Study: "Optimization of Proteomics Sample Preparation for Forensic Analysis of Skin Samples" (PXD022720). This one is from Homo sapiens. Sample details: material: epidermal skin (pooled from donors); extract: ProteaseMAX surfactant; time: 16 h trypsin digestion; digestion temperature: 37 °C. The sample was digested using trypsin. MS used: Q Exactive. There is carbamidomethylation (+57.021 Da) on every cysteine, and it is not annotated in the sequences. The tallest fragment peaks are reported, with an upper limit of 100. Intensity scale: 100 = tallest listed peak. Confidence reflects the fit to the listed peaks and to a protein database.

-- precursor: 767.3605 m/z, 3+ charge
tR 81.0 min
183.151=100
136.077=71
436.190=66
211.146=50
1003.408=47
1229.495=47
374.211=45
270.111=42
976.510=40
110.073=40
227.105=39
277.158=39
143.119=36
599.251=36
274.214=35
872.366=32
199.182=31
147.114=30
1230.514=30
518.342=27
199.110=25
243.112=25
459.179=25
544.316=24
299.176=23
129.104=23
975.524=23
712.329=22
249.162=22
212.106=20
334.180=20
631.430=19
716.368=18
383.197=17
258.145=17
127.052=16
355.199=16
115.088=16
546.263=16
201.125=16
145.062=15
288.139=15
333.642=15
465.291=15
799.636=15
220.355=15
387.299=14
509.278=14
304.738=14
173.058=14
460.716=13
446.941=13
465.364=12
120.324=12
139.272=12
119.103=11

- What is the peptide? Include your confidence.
  1. GDPIYLGIQNPEMCLYCEK | very strong

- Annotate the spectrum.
  147.11 is y1 | 436.19 is y3 | 599.25 is y4 | 712.33 is y5 | 872.37 is y6 | 1003.41 is y7 | 1229.50 is y9 | 173.06 is b2 | 270.11 is b3 | 383.20 is b4 | 546.26 is b5 | 716.37 is b7 | 129.10 is y1-H2O | 258.15 is y2-H2O | 145.06 is a2 | 355.20 is a4 | 299.18 is internal-GIQ | 334.18 is internal-YLG | 374.21 is internal-PIY | 544.32 is internal-PIYLG | 136.08 is immonium Y

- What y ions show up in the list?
  y1, y3, y4, y5, y6, y7 and y9.

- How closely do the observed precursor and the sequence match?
  The error is +11.9 ppm, given a calculated m/z of 767.3514.

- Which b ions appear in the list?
  b2, b3, b4, b5 and b7.